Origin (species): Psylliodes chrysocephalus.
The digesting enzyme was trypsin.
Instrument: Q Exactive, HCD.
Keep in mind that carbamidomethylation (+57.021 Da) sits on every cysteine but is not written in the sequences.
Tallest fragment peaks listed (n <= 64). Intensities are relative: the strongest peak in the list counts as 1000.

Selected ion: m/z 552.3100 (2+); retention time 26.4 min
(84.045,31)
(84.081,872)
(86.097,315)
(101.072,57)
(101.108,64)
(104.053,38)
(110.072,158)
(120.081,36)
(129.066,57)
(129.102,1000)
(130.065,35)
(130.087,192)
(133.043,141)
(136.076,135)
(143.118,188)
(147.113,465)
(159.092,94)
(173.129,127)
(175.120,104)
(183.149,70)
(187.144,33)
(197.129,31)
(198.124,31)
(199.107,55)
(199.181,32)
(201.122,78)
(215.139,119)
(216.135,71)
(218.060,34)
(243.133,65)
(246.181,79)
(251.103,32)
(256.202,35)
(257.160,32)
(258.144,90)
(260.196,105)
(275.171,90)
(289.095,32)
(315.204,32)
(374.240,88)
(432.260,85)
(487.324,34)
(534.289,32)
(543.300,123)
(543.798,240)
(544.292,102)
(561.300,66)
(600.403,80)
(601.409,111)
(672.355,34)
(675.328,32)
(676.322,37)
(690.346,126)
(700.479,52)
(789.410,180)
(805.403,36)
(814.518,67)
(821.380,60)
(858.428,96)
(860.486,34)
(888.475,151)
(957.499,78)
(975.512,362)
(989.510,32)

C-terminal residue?
K = lysine.

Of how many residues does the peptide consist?
The peptide is 9 residues long.

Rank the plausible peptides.
1. KSVVEEWVK: 99%

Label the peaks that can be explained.
m/z 147.113: y1
m/z 246.181: y2
m/z 432.260: y3
m/z 561.300: y4
m/z 690.346: y5
m/z 789.410: y6
m/z 888.475: y7
m/z 975.512: y8
m/z 216.135: b2
m/z 315.204: b3
m/z 672.355: b6
m/z 858.428: b7
m/z 957.499: b8
m/z 129.102: y1-H2O
m/z 130.087: y1-NH3
m/z 198.124: b2-H2O
m/z 199.107: b2-NH3
m/z 101.108: a1
m/z 543.300: precursor-H2O^2
m/z 543.798: precursor-NH3^2
m/z 84.045: imm. E-H2O
m/z 84.081: imm. K-NH3
m/z 159.092: imm. W

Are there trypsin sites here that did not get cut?
Number missed: 1, directly after K1.

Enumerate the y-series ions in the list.
y1, y2, y3, y4, y5, y6, y7 and y8.